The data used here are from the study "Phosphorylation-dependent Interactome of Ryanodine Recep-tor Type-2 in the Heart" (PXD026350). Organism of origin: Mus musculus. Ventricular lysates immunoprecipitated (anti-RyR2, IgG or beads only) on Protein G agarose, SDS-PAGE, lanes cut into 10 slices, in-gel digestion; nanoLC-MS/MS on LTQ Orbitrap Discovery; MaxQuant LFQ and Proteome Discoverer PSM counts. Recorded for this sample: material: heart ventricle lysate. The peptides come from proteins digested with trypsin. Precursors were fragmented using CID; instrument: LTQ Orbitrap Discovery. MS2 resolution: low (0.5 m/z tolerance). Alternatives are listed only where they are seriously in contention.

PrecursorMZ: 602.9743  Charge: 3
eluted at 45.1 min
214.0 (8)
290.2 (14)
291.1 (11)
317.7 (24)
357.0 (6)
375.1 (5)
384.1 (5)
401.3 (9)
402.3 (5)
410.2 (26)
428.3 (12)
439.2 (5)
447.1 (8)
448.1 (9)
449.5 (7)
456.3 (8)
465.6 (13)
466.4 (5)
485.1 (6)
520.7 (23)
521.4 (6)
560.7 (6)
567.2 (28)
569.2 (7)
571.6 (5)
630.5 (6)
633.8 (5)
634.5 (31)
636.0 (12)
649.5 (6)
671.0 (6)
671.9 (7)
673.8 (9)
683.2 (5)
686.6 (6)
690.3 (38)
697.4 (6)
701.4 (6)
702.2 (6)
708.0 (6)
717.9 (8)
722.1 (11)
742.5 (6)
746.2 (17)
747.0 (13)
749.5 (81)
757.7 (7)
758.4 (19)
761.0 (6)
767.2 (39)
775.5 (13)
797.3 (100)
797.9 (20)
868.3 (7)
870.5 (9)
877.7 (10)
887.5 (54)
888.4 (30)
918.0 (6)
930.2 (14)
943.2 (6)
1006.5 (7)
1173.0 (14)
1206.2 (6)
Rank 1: [Carbamidomethyl]-GVTLPELYQDPAYQR
How sure: favoured
Alternative assignments: none found
Peak labels: 634.5 y5 | 317.7 y5^2+ | 749.5 y6 | 877.7 y7 | 439.2 y7^2+ | 690.3 y11^2+ | 797.3 y13^2+ | 214.0 b2 | 428.3 b4 | 767.2 b7 | 636.0 b11^2+ | 410.2 b4-18 | 520.7 y8^2+ or b9-18^2+